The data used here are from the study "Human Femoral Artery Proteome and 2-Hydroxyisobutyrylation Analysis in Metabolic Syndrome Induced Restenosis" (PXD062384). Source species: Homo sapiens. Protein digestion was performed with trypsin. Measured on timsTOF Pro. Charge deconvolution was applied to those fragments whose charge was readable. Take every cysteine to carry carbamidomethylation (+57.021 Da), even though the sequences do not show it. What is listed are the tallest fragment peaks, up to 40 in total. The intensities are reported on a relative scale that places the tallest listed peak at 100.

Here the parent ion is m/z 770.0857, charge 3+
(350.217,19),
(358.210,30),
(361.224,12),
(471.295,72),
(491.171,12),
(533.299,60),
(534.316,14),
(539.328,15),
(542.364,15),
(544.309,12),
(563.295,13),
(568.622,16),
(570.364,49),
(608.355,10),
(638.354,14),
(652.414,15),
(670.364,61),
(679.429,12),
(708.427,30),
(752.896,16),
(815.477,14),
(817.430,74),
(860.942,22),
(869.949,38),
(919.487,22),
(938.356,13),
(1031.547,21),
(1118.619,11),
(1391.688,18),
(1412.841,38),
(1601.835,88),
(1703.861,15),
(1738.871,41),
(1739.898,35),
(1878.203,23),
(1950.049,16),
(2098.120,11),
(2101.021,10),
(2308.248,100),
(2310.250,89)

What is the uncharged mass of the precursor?
A neutral mass of 2307.235 Da follows from (m/z − 1.00728) × 3.

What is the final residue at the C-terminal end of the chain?
Residue: arginine (R).

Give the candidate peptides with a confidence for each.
{"PLFLVHPIEGSTTVFHSLASR": 0.99}

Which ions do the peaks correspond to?
ion	m/z
y(5)	533.299
y(6)	670.364
y(7)	817.430
y(13)	1391.688
y(14)^2	752.896
y(15)	1601.835
y(16)	1738.871
y(16)^2	869.949
y(17)^2	919.487
y(19)	2098.120
b(3)	358.210
b(4)	471.295
b(5)	570.364
y(16)-H2O^2	860.942
precursor	2308.248
int LVH	350.217

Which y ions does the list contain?
y5, y6, y7, y13, y14, y15, y16, y17 and y19.

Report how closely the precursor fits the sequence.
-1.0 ppm, based on a calculated m/z of 770.0865.

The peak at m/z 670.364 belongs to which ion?
At m/z 670.364: y(6), corresponding to the last 6 residues (HSLASR), charge 1+.